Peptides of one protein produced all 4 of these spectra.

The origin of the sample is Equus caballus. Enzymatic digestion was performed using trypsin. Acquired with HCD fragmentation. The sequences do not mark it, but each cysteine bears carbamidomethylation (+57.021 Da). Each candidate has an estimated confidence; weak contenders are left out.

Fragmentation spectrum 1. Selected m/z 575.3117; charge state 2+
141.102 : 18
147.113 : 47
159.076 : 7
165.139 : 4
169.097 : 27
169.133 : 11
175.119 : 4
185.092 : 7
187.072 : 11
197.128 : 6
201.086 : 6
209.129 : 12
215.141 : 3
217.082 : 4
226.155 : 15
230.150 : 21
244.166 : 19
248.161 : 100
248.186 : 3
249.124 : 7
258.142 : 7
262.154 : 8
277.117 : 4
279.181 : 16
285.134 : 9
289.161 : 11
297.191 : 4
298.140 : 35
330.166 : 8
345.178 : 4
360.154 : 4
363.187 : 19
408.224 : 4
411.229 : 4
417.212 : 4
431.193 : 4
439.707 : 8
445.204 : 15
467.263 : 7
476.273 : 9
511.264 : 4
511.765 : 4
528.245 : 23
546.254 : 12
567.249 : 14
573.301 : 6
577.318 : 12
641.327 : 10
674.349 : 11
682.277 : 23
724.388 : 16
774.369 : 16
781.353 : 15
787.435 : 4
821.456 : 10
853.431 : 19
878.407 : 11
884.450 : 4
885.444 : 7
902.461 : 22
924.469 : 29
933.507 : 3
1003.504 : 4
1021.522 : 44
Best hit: KPAEFTIDTK (very strong)
Ions assigned:
| m/z | ion |
|---|---|
| 147.113 | y1 |
| 248.161 | y2 |
| 363.187 | y3 |
| 476.273 | y4 |
| 577.318 | y5 |
| 289.161 | y5++ |
| 724.388 | y6 |
| 853.431 | y7 |
| 924.469 | y8 |
| 1021.522 | y9 |
| 511.264 | y9++ |
| 226.155 | b2 |
| 297.191 | b3 |
| 573.301 | b5 |
| 674.349 | b6 |
| 787.435 | b7 |
| 902.461 | b8 |
| 1003.504 | b9 |
| 230.150 | y2-H2O |
| 345.178 | y3-H2O |
| 209.129 | b2-NH3 |
| 279.181 | b3-H2O |
| 408.224 | b4-H2O |
| 884.450 | b8-H2O |
| 885.444 | b8-NH3 |
| 141.102 | int PA-CO |
| 169.097 | int PA |
| 197.128 | int TI-H2O |
| 201.086 | int AE |
| 215.141 | int TI |
| 217.082 | int DT |
| 249.124 | int FT |
| 277.117 | int EF |
| 298.140 | int PAE |
| 330.166 | int TID |
| 546.254 | int PAEFT |
| 511.765 | y9++ isotope |

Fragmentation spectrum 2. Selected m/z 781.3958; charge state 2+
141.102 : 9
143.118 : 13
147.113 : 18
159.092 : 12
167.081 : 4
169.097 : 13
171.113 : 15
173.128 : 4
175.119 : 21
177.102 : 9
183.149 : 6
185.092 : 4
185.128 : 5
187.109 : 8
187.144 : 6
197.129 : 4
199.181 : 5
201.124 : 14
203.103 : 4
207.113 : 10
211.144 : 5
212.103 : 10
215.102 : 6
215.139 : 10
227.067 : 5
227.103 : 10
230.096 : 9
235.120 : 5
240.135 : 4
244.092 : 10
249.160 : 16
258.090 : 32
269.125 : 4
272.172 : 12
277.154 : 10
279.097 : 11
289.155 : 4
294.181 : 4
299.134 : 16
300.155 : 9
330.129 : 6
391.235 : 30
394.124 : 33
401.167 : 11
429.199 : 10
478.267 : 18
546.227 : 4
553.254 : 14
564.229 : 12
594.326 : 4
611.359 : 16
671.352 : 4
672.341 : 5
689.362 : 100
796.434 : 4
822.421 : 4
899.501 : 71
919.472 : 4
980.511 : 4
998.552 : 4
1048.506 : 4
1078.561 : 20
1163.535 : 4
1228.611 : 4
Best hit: VAYDDVPIPNSPFK (very strong)
Ions assigned:
| m/z | ion |
|---|---|
| 147.113 | y1 |
| 294.181 | y2 |
| 391.235 | y3 |
| 478.267 | y4 |
| 689.362 | y6 |
| 899.501 | y8 |
| 1228.611 | y11 |
| 171.113 | b2 |
| 564.229 | b5 |
| 277.154 | y2-NH3 |
| 671.352 | y6-H2O |
| 672.341 | y6-NH3 |
| 143.118 | a2 |
| 167.081 | int SP-H2O |
| 183.149 | int PI-CO |
| 185.092 | int SP |
| 187.109 | int DV-CO |
| 197.129 | int VP |
| 211.144 | int PI |
| 212.103 | int PN |
| 215.102 | int DV |
| 279.097 | int YD |
| 299.134 | int PNS |
| 330.129 | int DDV |
| 394.124 | int YDD |

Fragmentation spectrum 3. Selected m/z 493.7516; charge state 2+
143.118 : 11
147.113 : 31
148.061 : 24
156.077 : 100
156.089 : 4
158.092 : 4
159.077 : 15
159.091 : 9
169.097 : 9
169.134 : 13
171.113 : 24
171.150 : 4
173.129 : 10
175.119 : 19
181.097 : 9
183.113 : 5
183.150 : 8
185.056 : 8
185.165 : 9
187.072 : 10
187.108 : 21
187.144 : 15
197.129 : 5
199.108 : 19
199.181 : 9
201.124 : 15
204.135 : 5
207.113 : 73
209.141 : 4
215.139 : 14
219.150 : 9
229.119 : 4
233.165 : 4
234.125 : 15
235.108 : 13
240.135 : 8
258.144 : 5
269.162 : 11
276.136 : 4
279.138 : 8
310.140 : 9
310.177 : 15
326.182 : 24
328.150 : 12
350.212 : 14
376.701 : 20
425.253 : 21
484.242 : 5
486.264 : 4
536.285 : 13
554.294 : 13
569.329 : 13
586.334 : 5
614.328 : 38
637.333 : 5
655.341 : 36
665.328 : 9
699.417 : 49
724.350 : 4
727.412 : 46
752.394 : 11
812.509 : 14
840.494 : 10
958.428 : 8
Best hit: YAPTEVGLH (very strong)
Ions assigned:
| m/z | ion |
|---|---|
| 156.077 | y1 |
| 269.162 | y2 |
| 326.182 | y3 |
| 425.253 | y4 |
| 554.294 | y5 |
| 655.341 | y6 |
| 752.394 | y7 |
| 376.701 | y7++ |
| 235.108 | b2 |
| 536.285 | y5-H2O |
| 637.333 | y6-H2O |
| 207.113 | a2 |
| 310.140 | int PTE-H2O |
| 328.150 | int PTE |
| 484.242 | int PTEVG |

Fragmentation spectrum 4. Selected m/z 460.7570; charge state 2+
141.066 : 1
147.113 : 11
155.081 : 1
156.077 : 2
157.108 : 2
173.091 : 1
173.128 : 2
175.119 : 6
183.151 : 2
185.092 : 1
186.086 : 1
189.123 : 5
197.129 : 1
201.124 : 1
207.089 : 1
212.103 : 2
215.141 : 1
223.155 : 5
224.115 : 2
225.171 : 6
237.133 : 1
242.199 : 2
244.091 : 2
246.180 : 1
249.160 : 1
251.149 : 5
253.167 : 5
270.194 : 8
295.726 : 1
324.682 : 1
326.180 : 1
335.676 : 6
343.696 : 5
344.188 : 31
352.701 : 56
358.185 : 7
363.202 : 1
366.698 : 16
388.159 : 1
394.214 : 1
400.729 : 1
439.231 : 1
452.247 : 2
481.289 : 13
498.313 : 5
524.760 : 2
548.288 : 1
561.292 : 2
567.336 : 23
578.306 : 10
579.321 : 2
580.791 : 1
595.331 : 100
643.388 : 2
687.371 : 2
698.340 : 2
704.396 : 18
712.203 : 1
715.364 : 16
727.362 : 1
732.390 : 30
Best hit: RLPNNHIG (strong)
Ions assigned:
| m/z | ion |
|---|---|
| 189.123 | y2 |
| 326.180 | y3 |
| 270.194 | b2 |
| 481.289 | b4 |
| 595.331 | b5 |
| 732.390 | b6 |
| 366.698 | b6++ |
| 212.103 | y4-NH3++ |
| 253.167 | b2-NH3 |
| 578.306 | b5-NH3 |
| 715.364 | b6-NH3 |
| 358.185 | b6-NH3++ |
| 242.199 | a2 |
| 567.336 | a5 |
| 704.396 | a6 |
| 452.247 | p-NH3++ |
| 223.155 | int HI-CO |
| 251.149 | int HI |
| 439.231 | int LPNN |

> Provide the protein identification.
Filamin B (FLNB, A0A5F5PVA4).